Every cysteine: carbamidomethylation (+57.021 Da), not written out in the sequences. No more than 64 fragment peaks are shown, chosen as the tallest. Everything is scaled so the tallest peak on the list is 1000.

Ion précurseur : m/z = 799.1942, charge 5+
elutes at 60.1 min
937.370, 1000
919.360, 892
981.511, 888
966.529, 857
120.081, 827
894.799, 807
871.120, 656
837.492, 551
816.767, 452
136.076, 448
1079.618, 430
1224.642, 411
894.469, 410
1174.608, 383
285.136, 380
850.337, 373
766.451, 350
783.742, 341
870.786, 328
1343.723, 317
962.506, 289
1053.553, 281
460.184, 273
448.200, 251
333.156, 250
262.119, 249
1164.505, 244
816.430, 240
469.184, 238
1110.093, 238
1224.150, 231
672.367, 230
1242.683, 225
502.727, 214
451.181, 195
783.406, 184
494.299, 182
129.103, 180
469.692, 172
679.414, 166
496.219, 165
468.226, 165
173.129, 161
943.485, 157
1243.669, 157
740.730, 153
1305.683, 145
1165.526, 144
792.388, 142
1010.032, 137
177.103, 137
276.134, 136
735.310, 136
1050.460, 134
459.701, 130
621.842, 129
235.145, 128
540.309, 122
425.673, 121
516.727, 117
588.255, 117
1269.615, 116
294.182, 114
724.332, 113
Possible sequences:
- FHYGTEDSLGGFAYVEISSKEMTVTYIEASGKSLFK | 0.99
Molecular formula: C182H271N41O58S
Explained intensity: 89%
Bonds covered: 24 of 35
Species: Homo sapiens
Neutral mass: 3990.935 Da
Peaks accounted for:
294.182 → y2 +FK
494.299 → y4 +SL
679.414 → y6 +GK
766.451 → y7 +S
837.492 → y8 +A
966.529 → y9 +E
1079.618 → y10 +I
540.309 → y10++
1242.683 → y11 +Y
621.842 → y11++
1343.723 → y12 +T
672.367 → y12++
1010.032 → y18++
1053.553 → y19++ +S
1110.093 → y20++ +I
1174.608 → y21++ +E
783.406 → y21+++
1224.150 → y22++ +V
816.430 → y22+++
1305.683 → y23++ +Y
870.786 → y23+++
894.469 → y24+++ +A
943.485 → y25+++ +F
962.506 → y26+++ +G
981.511 → y27+++ +G
285.136 → b2 +FH
448.200 → b3 +Y
735.310 → b6 +GTE
850.337 → b7 +D
425.673 → b7++
937.370 → b8 +S
469.184 → b8++
1050.460 → b9 +L
1164.505 → b11 +GG
129.103 → y1-H2O
588.255 → b5-H2O
919.360 → b8-H2O
460.184 → b8-H2O++
516.727 → b9-H2O++
262.119 → internal-GGF
276.134 → internal-GFA
333.156 → internal-GGFA
451.181 → internal-YGTE
120.081 → imm. F
136.076 → imm. Y
783.742 → y21+++ isotope
816.767 → y22+++ isotope
871.120 → y23+++ isotope
894.799 → y24+++ isotope
1224.642 → y22++ isotope

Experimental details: Sample: Homo sapiens. The digest was prepared with trypsin. Note that fragmentation was by HCD.